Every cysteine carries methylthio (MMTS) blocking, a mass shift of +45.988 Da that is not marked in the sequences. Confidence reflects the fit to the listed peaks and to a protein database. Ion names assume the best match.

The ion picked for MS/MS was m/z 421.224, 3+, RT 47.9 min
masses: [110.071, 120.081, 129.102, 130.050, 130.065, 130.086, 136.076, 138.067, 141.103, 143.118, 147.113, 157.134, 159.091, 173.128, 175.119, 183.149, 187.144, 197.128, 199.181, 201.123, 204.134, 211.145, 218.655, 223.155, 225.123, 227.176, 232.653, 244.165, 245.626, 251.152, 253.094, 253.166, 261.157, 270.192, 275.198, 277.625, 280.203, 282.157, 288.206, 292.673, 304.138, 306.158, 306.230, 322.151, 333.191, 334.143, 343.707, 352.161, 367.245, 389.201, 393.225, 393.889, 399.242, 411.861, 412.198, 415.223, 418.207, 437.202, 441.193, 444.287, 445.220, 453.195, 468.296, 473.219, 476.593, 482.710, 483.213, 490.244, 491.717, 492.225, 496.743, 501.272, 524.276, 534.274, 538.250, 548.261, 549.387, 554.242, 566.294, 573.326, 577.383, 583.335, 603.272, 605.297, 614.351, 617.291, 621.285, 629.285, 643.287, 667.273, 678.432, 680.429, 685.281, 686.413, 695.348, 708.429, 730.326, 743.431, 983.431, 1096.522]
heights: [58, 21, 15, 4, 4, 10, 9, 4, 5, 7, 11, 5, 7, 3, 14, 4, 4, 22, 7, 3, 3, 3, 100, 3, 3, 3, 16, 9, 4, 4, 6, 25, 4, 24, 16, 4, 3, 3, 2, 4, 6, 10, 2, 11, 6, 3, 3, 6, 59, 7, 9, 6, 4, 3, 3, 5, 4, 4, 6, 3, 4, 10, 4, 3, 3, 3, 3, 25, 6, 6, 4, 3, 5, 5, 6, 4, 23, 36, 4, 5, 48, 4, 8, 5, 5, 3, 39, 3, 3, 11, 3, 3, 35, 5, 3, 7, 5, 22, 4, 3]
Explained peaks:
175.119	y1
232.653	b4++
245.626	y4-CH4SO++
253.166	b2-NH3
270.192	b2
277.625	y4++
306.158	y2
334.143	y5-H2O++
367.245	b3
415.223	prec-H2O+++
453.195	y3
490.244	y4-CH4SO
496.743	y8++
549.387	a5
554.242	y4
577.383	b5
621.285	y5-CH4SO
667.273	y5-H2O
680.429	a6
685.281	y5
708.429	b6
Proposed peptide: LRPPIMTM(ox)MR (fair, 65%) / LRPPIMTMM(ox)R (speculative, 30%)
The fragments leave the site open.
Species: Rattus norvegicus

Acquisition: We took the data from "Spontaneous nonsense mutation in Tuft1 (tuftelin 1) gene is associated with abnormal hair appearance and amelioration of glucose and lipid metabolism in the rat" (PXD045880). Organism: Rattus norvegicus. The study asks how a spontaneous nonsense mutation in the Tuft1 gene, found in the BXH6 recombinant inbred rat strain, affects glucose and lipid metabolism. Liver proteomes of four wild-type and four Tuft1 mutant BXH6 rats were compared by label-free DDA proteomics. Conditions of this sample: strain: BXH6 recombinant inbred; material: liver; genotype: Tuft1 nonsense mutant. The digesting enzyme was trypsin. The instrument was Orbitrap Exploris 480, and the fragmentation method was HCD.